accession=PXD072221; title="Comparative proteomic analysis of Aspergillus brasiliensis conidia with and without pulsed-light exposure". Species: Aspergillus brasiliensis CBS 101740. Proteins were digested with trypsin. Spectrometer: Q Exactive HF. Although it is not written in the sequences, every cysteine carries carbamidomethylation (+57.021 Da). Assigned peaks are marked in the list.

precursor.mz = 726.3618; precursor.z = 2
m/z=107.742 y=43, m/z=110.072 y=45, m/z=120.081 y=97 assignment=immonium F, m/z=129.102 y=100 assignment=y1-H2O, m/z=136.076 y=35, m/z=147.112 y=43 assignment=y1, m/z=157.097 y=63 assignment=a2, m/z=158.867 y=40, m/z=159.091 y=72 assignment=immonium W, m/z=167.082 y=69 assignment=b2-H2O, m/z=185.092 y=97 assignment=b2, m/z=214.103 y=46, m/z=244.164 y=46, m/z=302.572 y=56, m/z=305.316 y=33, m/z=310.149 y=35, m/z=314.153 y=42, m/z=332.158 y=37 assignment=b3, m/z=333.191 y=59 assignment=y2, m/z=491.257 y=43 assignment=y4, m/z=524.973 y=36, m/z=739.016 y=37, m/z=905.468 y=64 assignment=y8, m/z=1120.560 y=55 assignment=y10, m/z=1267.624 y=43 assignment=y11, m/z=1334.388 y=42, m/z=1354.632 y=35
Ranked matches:
* PSFSQATELSAWK (confidence 99%)
Modifications: none | Calculated mass: 1450.7092 Da | Explained intensity: 60% | Bonds covered: 6 of 12 | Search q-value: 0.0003 | Source protein: Glucose-6-phosphate isomerase (ASPBRDRAFT_43188, A0A1L9UJF7) | Location: 2-14 | Protein's organism: Aspergillus brasiliensis | Measured neutral mass: 1450.709 Da